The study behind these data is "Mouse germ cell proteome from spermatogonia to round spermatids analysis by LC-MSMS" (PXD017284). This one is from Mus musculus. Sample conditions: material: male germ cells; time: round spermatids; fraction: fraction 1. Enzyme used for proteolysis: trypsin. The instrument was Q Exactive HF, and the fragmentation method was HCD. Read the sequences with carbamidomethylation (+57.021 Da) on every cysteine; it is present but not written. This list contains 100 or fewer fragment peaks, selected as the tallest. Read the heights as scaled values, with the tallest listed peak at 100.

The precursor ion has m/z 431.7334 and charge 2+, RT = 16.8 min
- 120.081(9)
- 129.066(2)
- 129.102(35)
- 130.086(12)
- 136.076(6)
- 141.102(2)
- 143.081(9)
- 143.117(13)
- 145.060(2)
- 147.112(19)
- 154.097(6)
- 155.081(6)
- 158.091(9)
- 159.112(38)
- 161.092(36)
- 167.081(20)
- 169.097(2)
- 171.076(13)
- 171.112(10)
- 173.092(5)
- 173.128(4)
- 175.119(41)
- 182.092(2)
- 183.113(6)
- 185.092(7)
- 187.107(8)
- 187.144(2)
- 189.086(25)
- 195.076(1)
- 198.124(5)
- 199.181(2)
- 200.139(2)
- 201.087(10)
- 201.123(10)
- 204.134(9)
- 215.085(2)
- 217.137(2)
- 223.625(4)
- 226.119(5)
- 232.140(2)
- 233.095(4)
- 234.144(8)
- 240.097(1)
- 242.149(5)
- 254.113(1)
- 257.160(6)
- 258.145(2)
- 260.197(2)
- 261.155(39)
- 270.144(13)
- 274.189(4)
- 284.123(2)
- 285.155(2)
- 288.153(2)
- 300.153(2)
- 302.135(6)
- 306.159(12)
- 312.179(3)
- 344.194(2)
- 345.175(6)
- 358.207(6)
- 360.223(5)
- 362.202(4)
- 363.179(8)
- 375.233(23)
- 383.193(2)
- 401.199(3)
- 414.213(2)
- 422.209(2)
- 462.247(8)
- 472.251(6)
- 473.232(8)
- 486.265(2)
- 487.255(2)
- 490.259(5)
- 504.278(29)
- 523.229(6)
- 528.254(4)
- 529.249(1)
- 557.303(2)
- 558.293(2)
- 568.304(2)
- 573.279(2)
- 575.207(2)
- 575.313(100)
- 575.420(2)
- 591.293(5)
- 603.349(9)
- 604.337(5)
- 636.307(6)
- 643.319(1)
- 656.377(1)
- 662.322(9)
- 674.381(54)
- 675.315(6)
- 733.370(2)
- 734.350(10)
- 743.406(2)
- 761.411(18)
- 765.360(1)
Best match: TSVAETVR - 99%
PTMs: none
Formula: C35H63N11O14
Calculated monoisotopic mass: 861.4556 Da
Matched intensity: 57%
Source protein: NAD-dependent protein deacetylase sirtuin-1 (Sirt1, Q923E4)
Precursor neutral mass: 861.452 Da
Order not shown by the fragments: none
Assignments: int. VA-CO (143.117); y1-NH3 (158.091); int. SV-CO (159.112); a2 (161.092); int. SV-H2O (169.097); b2-H2O (171.076); int. VA (171.112); int. AE-CO (173.092); int. TV-CO (173.128); y1 (175.119); int. TV-H2O (183.113); int. SV (187.107); b2 (189.086); int. AE (201.087); int. TV (201.123); y2-NH3 (257.160); int. SVA (258.145); b3-H2O (270.144); y2 (274.189); int. AET-H2O (284.123); b3 (288.153); int. VAE (300.153); int. AET (302.135); y3-NH3 (358.207); y3 (375.233); int. VAET (401.199); y4-H2O (486.265); y4-NH3 (487.255); y4 (504.278); y5-H2O (557.303); y5 (575.313); y6-H2O (656.377); y6 (674.381); y7-H2O (743.406); y7 (761.411)